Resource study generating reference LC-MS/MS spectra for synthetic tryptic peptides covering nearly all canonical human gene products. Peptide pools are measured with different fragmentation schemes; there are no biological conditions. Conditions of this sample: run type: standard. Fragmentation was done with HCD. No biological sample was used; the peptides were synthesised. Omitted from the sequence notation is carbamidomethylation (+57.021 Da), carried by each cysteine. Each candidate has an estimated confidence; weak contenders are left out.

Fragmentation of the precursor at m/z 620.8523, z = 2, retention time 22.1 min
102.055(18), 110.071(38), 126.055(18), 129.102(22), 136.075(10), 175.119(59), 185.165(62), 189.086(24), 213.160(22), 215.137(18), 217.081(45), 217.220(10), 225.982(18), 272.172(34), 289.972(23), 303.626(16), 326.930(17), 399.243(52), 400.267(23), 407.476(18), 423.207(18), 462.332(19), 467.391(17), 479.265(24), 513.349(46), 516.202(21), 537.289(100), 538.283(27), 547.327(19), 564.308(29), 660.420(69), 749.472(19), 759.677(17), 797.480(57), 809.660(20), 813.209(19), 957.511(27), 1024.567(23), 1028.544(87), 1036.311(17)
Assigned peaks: 175.119 (y1) | 272.172 (y2) | 400.267 (y3) | 513.349 (y4) | 660.420 (y5) | 797.480 (y6) | 399.243 (y6++) | 957.511 (y7) | 1028.544 (y8) | 564.308 (y9++) | 213.160 (b2) | 185.165 (a2) | 516.202 (internal ACHF) | 110.071 (imm H)
Best match: IVACHFIKPR, probability 0.99
Modified residues: only the fixed ones
Chemical formula: C57H93N17O12S
Calculated mass: 1239.6910 Da
Order not shown by the fragments: none